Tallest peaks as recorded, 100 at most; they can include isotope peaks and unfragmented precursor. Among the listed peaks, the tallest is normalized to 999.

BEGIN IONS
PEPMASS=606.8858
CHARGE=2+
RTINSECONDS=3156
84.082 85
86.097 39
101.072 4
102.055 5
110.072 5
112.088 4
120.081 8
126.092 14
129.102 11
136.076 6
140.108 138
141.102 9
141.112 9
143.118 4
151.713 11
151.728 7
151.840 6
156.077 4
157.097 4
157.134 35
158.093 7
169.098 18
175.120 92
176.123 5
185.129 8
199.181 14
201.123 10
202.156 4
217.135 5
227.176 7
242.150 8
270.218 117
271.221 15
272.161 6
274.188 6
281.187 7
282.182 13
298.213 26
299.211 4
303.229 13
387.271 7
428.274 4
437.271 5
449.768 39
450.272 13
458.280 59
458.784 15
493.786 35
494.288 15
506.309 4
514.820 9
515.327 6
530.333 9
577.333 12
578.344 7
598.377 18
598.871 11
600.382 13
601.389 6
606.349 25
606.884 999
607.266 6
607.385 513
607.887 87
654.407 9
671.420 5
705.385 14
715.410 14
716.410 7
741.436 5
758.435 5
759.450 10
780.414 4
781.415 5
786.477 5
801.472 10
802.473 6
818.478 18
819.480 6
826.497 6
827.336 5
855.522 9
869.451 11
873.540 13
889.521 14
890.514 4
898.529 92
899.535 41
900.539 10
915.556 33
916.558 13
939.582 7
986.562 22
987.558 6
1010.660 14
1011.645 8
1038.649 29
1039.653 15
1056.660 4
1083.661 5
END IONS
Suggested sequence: K(prop)LPFQRLVR (confidence 90%)
Modifications: propionylation on K1 | Chemical formula: C57H97N17O12 | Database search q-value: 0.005 | Precursor neutral mass: 1211.757 Da | Order not shown by the fragments: P3-R6
Fragment assignments: {"606.884": "precursor^2", "607.385": "precursor^2 13C", "270.218": "a2", "175.120": "y1", "898.529": "y7-NH3", "607.887": "precursor^2 13C2", "458.280": "y7^2", "899.535": "y7-NH3 13C", "86.097": "immonium L/I", "449.768": "y7-NH3^2", "157.134": "a1", "915.556": "y7", "1038.649": "b8", "298.213": "b2", "598.377": "precursor-NH3^2", "458.784": "y7^2 13C", "271.221": "a2 13C", "1039.653": "b8 13C", "1010.660": "a8", "450.272": "y7-NH3^2 13C", "916.558": "y7 13C", "801.472": "y6-NH3", "900.539": "y7-NH3 13C2", "654.407": "y5-NH3", "514.820": "y8^2", "120.081": "immonium F", "281.187": "b2-NH3", "939.582": "b7", "387.271": "y3", "158.093": "y1-NH3", "274.188": "y2", "826.497": "b6", "515.327": "y8^2 13C", "802.473": "y6-NH3 13C", "176.123": "y1 13C", "112.088": "immonium R-NH3", "506.309": "y8-NH3^2", "101.072": "immonium Q"}

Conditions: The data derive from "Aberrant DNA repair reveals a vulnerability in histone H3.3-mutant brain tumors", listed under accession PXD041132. organism=Homo sapiens. Sample conditions: strain: U2OS; material: cells (histone gel bands from total extract). Proteins were digested with trypsin. Acquisition: HCD on Q Exactive HF.